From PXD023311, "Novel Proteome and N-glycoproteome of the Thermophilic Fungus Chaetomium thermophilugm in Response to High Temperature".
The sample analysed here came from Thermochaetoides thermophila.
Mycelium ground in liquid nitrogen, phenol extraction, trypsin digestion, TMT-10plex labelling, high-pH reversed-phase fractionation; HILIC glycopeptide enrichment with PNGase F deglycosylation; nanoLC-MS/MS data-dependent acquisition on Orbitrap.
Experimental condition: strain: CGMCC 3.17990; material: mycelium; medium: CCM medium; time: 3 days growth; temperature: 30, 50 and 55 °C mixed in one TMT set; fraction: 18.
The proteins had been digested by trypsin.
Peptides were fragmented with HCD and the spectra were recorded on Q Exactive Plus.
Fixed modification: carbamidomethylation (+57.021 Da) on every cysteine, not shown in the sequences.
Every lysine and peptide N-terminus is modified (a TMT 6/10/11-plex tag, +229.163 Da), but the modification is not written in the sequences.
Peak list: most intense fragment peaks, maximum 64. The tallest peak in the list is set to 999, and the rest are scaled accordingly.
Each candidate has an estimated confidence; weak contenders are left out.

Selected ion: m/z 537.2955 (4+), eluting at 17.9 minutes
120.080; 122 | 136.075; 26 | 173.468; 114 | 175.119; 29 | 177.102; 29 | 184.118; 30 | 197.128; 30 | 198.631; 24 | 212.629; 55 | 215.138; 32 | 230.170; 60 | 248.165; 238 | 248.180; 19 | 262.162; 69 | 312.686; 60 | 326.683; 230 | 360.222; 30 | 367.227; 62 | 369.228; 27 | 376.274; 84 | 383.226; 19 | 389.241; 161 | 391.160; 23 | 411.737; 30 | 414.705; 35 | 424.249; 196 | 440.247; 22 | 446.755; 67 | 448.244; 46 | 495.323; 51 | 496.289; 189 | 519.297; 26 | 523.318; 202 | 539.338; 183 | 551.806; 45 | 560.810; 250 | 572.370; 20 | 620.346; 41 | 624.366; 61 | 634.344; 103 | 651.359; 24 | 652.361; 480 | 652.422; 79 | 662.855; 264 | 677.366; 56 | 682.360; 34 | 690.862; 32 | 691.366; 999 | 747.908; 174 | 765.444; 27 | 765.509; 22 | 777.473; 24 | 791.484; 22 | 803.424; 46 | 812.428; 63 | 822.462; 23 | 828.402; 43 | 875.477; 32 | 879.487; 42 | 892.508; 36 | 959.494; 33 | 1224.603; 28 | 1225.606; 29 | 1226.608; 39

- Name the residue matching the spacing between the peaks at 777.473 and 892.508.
  The gap equals 115.035 and corresponds to aspartate (D), which has a residue mass of 115.027.

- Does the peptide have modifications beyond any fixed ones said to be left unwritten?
  The answer is no.

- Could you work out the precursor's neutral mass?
  2145.153 Da, obtained as 4 × (m/z − 1.00728).

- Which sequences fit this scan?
  HGVEIGGFEVDSTGKR (prob. 99%)

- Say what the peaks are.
  691.37 [y11^2]; 652.36 [b4]; 662.86 [y10^2]; 560.81 [y8^2]; 326.68 [b4^2]; 523.32 [b3]; 424.25 [b2]; 496.29 [y7^2]; 747.91 [y12^2]; 389.24 [y5^2]; 120.08 [Imm-F]; 634.34 [y9^2]; 262.16 [b3^2]; 446.76 [y6^2]; 812.43 [y13^2]; 367.23 [b1]; 624.37 [a4]; 230.17 [intact tag]; 212.63 [b2^2]; 495.32 [a3]; 803.42 [y13-18^2]; 551.81 [y8-18^2]; 879.49 [b7]; 892.51 [y6]; 682.36 [y11-18^2]; 875.48 [y6-17]; 411.74 [b6^2]; 184.12 [b1^2]; 175.12 [y1]; 765.44 [b5]; 777.47 [y5]; 391.16 [internal GGFE]; 822.46 [b6]; 440.25 [b7^2]; 572.37 [y3-17]; 383.23 [b5^2]

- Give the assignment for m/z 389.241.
  What appears at m/z 389.241 is y5^2, namely the last 5 residues (STGKR), charge 2+.